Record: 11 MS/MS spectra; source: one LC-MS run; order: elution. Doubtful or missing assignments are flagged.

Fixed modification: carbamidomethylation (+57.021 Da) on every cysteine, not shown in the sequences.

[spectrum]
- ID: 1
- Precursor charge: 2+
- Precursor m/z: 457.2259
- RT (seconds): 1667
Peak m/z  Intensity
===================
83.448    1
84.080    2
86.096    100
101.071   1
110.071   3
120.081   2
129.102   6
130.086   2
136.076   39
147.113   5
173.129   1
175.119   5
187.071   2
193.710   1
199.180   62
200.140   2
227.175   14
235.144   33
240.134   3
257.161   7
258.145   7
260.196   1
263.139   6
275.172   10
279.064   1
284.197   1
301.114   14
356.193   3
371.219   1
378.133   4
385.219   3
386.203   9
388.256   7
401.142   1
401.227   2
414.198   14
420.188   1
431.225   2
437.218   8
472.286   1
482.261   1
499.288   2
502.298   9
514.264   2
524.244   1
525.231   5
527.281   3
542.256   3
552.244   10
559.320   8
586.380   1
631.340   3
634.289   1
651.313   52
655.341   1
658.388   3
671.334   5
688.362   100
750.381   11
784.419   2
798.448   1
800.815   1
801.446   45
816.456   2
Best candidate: YVVDM(diox)VR (confidence 90%)
Mods: dioxidation on M5 | Molecular formula: C39H64N10O13S | Bonds covered: 5 of 6 | Precursor neutral mass: 912.437 Da | Residues the ladder does not order: M5-V6
Peak assignments:
136.076 → Imm-Y
175.119 → y1
235.144 → a2
257.161 → y2-NH3
263.139 → b2
378.133 → internal VDM(diox)
420.188 → y3-NH3
437.218 → y3
552.244 → y4
634.289 → y5-NH3
651.313 → y5
750.381 → y6

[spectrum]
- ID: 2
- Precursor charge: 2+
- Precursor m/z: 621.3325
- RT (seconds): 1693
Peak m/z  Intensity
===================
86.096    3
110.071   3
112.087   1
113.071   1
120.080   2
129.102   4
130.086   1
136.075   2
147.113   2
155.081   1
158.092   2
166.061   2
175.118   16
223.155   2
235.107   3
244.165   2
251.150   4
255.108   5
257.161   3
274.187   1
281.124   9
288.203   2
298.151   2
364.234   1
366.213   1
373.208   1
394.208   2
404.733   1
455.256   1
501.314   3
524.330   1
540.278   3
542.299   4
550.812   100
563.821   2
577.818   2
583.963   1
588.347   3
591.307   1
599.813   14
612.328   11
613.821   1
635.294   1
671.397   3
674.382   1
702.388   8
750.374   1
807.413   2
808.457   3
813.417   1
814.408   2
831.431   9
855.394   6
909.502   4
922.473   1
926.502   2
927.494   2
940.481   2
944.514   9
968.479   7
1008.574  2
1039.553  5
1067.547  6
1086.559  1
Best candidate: (+26)-DRIENSGGLVR (confidence 80%)
Precursor neutral mass: 1240.650 Da
Peak assignments:
86.096 → Imm-L/I
112.087 → Imm-R-NH3
158.092 → y1-NH3
175.118 → y1
257.161 → y2-NH3
274.187 → y2
281.124 → b2-NH3
298.151 → b2
394.208 → b3-NH3
501.314 → y5
540.278 → b4
542.299 → y10-NH3++
550.812 → y10++
588.347 → y6
612.328 → precursor-H2O++
702.388 → y7
813.417 → y8-H2O
814.408 → y8-NH3
831.431 → y8
855.394 → b8
926.502 → y9-H2O
927.494 → y9-NH3
940.481 → a9
944.514 → y9
968.479 → b9
1039.553 → a10
1067.547 → b10

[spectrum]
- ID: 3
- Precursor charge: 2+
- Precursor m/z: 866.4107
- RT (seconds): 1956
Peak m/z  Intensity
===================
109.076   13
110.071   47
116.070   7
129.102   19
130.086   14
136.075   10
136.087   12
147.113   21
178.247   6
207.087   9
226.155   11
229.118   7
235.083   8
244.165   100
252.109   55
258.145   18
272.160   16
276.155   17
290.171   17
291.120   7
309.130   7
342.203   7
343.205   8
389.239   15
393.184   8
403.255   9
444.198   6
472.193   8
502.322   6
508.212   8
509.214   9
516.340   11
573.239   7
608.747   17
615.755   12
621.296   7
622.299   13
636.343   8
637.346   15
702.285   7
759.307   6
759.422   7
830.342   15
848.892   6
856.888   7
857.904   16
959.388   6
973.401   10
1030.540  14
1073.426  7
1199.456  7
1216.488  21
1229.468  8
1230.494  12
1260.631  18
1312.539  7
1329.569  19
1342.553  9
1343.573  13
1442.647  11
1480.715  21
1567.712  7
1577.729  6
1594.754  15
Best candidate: HNGYTEGAE(me)NELIE(me)K (confidence 60%) / HNGYTEGAENE(me)LIE(me)K (confidence 25%)
Too few site-determining ions to place the modification firmly.
Precursor neutral mass: 1730.807 Da
Peak assignments (first sequence):
110.071 → Imm-H
129.102 → y1-H2O
130.086 → y1-NH3
136.075 → Imm-Y
147.113 → y1
235.083 → b2-NH3
252.109 → b2
272.160 → y2-H2O
290.171 → y2
291.120 → b3-H2O
309.130 → b3
403.255 → y3
444.198 → a4
472.193 → b4
516.340 → y4
573.239 → b5
608.747 → b11++
702.285 → b6
759.307 → b7
759.422 → y6
830.342 → b8
857.904 → precursor-NH3++
973.401 → b9
1030.540 → y9
1199.456 → b11-NH3
1216.488 → b11
1260.631 → y11
1312.539 → b12-NH3
1329.569 → b12
1442.647 → b13
1480.715 → y13
1567.712 → b14-H2O
1577.729 → y14-NH3
1594.754 → y14

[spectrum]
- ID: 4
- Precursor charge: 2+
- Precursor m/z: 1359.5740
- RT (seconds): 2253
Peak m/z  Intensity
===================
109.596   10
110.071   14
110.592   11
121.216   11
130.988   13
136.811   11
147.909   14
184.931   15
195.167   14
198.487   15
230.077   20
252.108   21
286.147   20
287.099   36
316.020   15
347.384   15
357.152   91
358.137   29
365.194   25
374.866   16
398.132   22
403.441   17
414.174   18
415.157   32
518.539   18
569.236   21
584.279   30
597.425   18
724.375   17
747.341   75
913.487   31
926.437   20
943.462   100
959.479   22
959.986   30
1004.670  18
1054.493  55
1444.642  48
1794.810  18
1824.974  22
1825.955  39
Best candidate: NDGAGQYGYNAYSNGDQPVYNIHNS (confidence 90%)
Mods: none | Molecular formula: C116H160N34O43 | Bonds covered: 9 of 24 | Precursor neutral mass: 2717.133 Da | Residues the ladder does not order: N1-D2, Q6-Y12, S13-Q17, P18-V19, N21-I22, H23-S25
Peak assignments:
110.071 → Imm-H
230.077 → b2
252.108 → internal HN
287.099 → b3
357.152 → y3
358.137 → b4
365.194 → internal NIH
398.132 → b5-NH3
415.157 → b5
584.279 → y5
724.375 → internal PVYNIH
747.341 → y6
926.437 → y8-NH3
943.462 → y8
1054.493 → y9-NH3
1444.642 → y13

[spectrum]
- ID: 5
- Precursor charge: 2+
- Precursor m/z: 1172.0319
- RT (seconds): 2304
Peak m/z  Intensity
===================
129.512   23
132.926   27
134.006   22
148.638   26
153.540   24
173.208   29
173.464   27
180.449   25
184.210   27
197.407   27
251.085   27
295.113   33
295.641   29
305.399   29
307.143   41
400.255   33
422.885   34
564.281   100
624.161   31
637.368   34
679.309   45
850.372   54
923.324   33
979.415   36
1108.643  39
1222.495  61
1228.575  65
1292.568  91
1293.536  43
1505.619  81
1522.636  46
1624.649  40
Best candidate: VASGIYMVQTADQEGNN(deam)GTVCK (confidence 90%)
Mods: deamidation on N17 | Molecular formula: C96H155N27O37S2 | Bonds covered: 8 of 21 | Precursor neutral mass: 2342.049 Da | Residues the ladder does not order: V1-V8, Q9-T10, D12-Q13, G15-N16, G18-V20, C21-K22
Peak assignments:
307.143 → y2
564.281 → y5
679.309 → y6
850.372 → y8
979.415 → y9
1222.495 → y11
1293.536 → y12
1505.619 → y14-NH3
1522.636 → y14

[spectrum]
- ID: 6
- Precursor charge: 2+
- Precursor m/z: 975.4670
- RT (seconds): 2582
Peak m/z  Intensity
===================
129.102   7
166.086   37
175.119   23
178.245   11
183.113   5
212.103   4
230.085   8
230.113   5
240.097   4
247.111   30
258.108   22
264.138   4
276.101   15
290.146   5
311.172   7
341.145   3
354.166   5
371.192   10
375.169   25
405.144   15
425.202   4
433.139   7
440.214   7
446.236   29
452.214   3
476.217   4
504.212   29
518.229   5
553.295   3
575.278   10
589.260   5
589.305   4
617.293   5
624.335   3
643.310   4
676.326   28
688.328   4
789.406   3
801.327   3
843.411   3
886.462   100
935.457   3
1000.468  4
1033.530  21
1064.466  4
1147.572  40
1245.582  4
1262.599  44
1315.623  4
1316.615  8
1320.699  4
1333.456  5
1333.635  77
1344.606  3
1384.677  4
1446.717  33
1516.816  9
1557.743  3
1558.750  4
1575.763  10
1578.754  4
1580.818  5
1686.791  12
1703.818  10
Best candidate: VM(ox)QEIADNFPITEGVDR (confidence 99%)
Mods: oxidation on M2 | Molecular formula: C83H132N22O30S | Bonds covered: 14 of 16 | Precursor neutral mass: 1948.919 Da | Residues the ladder does not order: V1-M2, G14-V15
Peak assignments:
175.119 → y1
183.113 → b2-CH4SO
230.113 → internal QE-CO
240.097 → internal QE-H2O
247.111 → b2
258.108 → internal QE
276.101 → internal M(ox)Q
290.146 → y2
311.172 → b3-CH4SO
371.192 → internal QEI
375.169 → b3
405.144 → internal M(ox)QE
440.214 → b4-CH4SO
446.236 → y4
476.217 → a4
504.212 → b4
518.229 → internal M(ox)QEI
553.295 → b5-CH4SO
575.278 → y5
617.293 → b5
624.335 → b6-CH4SO
676.326 → y6
688.328 → b6
789.406 → y7
843.411 → y15-H2O++
886.462 → y8
1000.468 → b9-CH4SO
1033.530 → y9
1064.466 → b9
1147.572 → y10
1245.582 → y11-NH3
1262.599 → y11
1315.623 → y12-H2O
1316.615 → y12-NH3
1333.635 → y12
1446.717 → y13
1557.743 → y14-H2O
1558.750 → y14-NH3
1575.763 → y14
1686.791 → y15-NH3
1703.818 → y15

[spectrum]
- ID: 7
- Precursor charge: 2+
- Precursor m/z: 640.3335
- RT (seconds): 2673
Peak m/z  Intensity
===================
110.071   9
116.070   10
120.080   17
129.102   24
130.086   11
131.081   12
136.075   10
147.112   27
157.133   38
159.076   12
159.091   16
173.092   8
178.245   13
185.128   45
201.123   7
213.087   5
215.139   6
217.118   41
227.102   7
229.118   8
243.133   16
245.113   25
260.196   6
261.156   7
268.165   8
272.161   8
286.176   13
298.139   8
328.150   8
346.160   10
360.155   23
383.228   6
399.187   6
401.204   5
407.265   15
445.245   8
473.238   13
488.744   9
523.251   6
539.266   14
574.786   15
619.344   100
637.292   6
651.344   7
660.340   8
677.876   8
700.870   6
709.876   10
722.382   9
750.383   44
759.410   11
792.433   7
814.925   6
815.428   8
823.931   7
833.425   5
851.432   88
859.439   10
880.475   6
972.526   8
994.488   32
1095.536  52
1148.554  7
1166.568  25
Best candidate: IATE(me)TMPDFIK (confidence 90%)
Mods: methylation on E4 | Molecular formula: C58H94N12O18S | Bonds covered: 9 of 10 | Precursor neutral mass: 1278.652 Da | Residues the ladder does not order: P7-D8
Peak assignments:
120.080 → Imm-F
129.102 → y1-H2O
130.086 → y1-NH3
147.112 → y1
157.133 → a2
173.092 → internal AT
185.128 → b2
213.087 → internal PD
217.118 → internal TE(me)-CO
227.102 → internal TE(me)-H2O
245.113 → internal TE(me)
260.196 → y2
268.165 → b3-H2O
286.176 → b3
328.150 → internal TE(me)T-H2O
346.160 → internal TE(me)T
360.155 → internal PDF
407.265 → y3
473.238 → internal PDFI
488.744 → y8-H2O++
539.266 → y9-H2O++
574.786 → y10-H2O++
619.344 → y5
750.383 → y6
833.425 → y7-H2O
851.432 → y7
994.488 → y8
1095.536 → y9
1148.554 → y10-H2O
1166.568 → y10

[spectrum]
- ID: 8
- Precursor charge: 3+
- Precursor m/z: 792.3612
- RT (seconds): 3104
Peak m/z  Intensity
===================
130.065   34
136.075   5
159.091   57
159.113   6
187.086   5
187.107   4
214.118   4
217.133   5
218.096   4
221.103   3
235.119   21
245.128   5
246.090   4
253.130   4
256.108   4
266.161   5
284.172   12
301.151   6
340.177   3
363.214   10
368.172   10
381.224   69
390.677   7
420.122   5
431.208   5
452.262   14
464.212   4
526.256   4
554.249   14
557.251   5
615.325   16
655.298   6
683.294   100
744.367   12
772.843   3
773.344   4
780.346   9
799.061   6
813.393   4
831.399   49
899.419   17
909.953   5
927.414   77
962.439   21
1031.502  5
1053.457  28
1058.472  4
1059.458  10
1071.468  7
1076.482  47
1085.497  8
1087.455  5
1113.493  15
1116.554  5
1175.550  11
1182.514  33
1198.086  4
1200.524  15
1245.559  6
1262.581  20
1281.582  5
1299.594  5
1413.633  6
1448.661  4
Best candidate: (+26)-HGFWEPFWSVNMSEYAPHK (confidence 70%)
Precursor neutral mass: 2374.062 Da
Peak assignments:
136.075 → Imm-Y
159.091 → Imm-W
159.113 → internal SV-CO
187.107 → internal SV
214.118 → internal VN
217.133 → internal PF-CO
218.096 → internal NM-CO
221.103 → b2
235.119 → internal PH
245.128 → internal PF
246.090 → internal NM
266.161 → y2-H2O
284.172 → y2
301.151 → internal SVN
340.177 → a3
363.214 → y3-H2O
368.172 → b3
381.224 → y3
390.677 → b6++
431.208 → internal PFW
452.262 → y4
464.212 → b7++
526.256 → a4
554.249 → b4
557.251 → b8++
615.325 → y5
655.298 → a5
683.294 → b5
744.367 → y6
772.843 → b12++
773.344 → b12++ iso1
780.346 → b6
813.393 → y7-H2O
831.399 → y7
899.419 → a7
927.414 → b7
962.439 → y8
1058.472 → y9-H2O
1059.458 → y9-NH3
1076.482 → y9
1085.497 → a8
1113.493 → b8
1175.550 → y10
1182.514 → b9-H2O
1200.524 → b9
1245.559 → y11-NH3
1262.581 → y11
1281.582 → b10-H2O
1299.594 → b10
1413.633 → b11
1448.661 → y12

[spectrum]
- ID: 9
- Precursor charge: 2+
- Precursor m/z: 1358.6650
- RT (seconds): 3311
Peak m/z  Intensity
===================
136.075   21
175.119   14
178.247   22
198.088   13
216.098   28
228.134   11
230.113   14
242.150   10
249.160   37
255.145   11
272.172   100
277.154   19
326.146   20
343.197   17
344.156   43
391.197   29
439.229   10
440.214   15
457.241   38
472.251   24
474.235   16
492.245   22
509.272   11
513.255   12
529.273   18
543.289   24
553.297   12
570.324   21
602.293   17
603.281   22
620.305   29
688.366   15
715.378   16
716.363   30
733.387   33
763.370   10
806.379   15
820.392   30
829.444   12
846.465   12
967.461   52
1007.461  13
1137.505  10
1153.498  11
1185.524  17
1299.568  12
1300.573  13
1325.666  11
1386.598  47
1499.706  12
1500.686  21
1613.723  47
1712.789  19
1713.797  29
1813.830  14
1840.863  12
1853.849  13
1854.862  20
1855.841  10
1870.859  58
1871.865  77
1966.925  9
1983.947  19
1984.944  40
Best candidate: YINTQLLGTVNFSNWFGGYT(-h2o)GEPR (confidence 15%) / YINTQLLGTVNFS(-h2o)NWFGGYTGEPR (confidence 15%) / YINTQLLGTVNFSNWFGGYTGE(-h2o)PR (confidence 10%)
Too few site-determining ions to place the modification firmly.
Precursor neutral mass: 2715.315 Da
Peak assignments (first sequence):
136.075 → Imm-Y
175.119 → y1
198.088 → internal NT-H2O
216.098 → internal NT
228.134 → internal IN
230.113 → internal TQ
242.150 → internal QL
249.160 → a2
255.145 → y2-NH3
272.172 → y2
277.154 → b2
326.146 → internal NTQ-H2O
343.197 → internal TQL
344.156 → internal NTQ
391.197 → b3
457.241 → internal INTQ
474.235 → b4-H2O
492.245 → b4
602.293 → b5-H2O
603.281 → b5-NH3
620.305 → b5
715.378 → b6-H2O
716.363 → b6-NH3
733.387 → b6
829.444 → b7-NH3
846.465 → b7
1613.723 → y14
1712.789 → y15
1713.797 → y15 iso1
1813.830 → y16
1870.859 → y17
1871.865 → y17 iso1
1966.925 → y18-NH3
1983.947 → y18
1984.944 → y18 iso1

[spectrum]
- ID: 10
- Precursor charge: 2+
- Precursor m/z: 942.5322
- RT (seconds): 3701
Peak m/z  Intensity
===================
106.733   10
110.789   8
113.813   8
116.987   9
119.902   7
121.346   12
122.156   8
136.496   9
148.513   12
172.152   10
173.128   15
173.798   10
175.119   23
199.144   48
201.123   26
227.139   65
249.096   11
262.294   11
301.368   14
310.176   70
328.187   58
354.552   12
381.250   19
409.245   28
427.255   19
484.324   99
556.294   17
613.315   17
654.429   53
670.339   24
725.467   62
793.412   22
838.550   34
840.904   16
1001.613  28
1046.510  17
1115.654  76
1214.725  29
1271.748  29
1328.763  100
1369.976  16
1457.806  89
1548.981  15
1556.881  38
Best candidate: (+26)-SLTVEGGVNYLAGLPLVR (confidence 85%)
Mods: an acetaldehyde adduct on the N-terminus | Bonds covered: 13 of 17 | Precursor neutral mass: 1883.050 Da | Residues the ladder does not order: S1-L2, G13-L14, P15-V17
Peak assignments:
173.128 → internal TV-CO
175.119 → y1
199.144 → a2
201.123 → internal TV
227.139 → b2
310.176 → b3-H2O
328.187 → b3
381.250 → internal GLPL
409.245 → b4-H2O
427.255 → b4
484.324 → y4
556.294 → b5
613.315 → b6
654.429 → y6
670.339 → b7
725.467 → y7
838.550 → y8
1001.613 → y9
1046.510 → b10
1115.654 → y10
1214.725 → y11
1271.748 → y12
1328.763 → y13
1457.806 → y14
1556.881 → y15

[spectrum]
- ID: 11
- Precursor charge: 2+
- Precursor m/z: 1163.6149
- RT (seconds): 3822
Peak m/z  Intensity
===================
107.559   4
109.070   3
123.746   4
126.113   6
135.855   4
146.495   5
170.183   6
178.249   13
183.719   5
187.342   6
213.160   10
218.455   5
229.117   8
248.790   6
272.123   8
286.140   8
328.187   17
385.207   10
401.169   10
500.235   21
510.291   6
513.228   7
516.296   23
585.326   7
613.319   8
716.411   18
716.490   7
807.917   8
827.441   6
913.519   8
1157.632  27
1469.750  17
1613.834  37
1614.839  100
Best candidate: IVDIDGVPMLDGGIVDSIPLMR selected as M+1 (confidence 90%)
Mods: none | Molecular formula: C102H173N25O32S2 | Bonds covered: 7 of 21 | Precursor neutral mass: 2325.215 Da (M+1 peak) | Residues the ladder does not order: I1-V2, I4-G6, P8-D11, G12-D16, S17-I18, P19-R22
Peak assignments:
213.160 → b2
272.123 → internal DGV
286.140 → internal IDG
328.187 → b3
385.207 → internal IDGV
401.169 → internal DIDG
516.296 → y4
585.326 → a6
613.319 → b6
716.411 → y6
1157.632 → y11
1613.834 → y15
1614.839 → y15 iso1

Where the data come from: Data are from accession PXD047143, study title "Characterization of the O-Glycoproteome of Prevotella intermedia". The sample material stems from Prevotella intermedia ATCC 25611 = DSM 20706. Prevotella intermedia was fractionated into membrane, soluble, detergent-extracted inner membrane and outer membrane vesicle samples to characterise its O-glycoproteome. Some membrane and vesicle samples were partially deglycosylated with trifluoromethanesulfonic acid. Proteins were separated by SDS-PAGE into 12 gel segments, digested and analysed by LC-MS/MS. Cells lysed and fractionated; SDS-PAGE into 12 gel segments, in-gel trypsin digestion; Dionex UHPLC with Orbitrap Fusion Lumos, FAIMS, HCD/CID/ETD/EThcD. Experimental condition: strain: ATCC 25611. Peptides were produced with trypsin as the protease. The spectra were recorded on Orbitrap Fusion Lumos.